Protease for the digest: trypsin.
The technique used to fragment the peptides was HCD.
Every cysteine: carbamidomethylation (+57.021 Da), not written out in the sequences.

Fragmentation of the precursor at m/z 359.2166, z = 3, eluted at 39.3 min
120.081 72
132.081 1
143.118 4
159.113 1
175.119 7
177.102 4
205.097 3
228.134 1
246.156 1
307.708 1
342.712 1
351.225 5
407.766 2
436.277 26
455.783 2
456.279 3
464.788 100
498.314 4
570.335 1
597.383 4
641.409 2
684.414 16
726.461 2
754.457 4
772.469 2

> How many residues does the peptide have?
Length: 10 residues.

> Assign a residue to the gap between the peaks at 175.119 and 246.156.
It works out to 71.037, which fits alanine (A) (residue mass 71.037).

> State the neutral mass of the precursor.
The value is 1074.628 Da, the product of (m/z − 1.00728) and 3.

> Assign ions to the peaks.
175.119 y1 | 246.156 y2 | 307.708 y5++ | 351.225 y6++ | 407.766 y7++ | 436.277 y8++ | 464.788 y9++ | 205.097 b2 | 498.314 y4-NH3 | 597.383 y5-NH3 | 684.414 y6-NH3 | 342.712 y6-NH3++ | 455.783 y9-H2O++ | 456.279 y9-NH3++ | 177.102 a2 | 228.134 internal-GGI | 120.081 imm. F

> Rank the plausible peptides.
FGGISVRLAR [99%]

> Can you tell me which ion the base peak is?
m/z 464.788 is assigned as y9++, that is, the last 9 residues (GGISVRLAR), charge 2+.

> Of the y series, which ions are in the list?
y1, y2, y5, y6, y7, y8 and y9.

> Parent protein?
Nucleoside diphosphate-linked moiety X motif 6 (NUDT6, P53370), residues 53 to 62.

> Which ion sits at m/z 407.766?
Ion y7++ is the peak at m/z 407.766: the last 7 residues (ISVRLAR), charge 2+.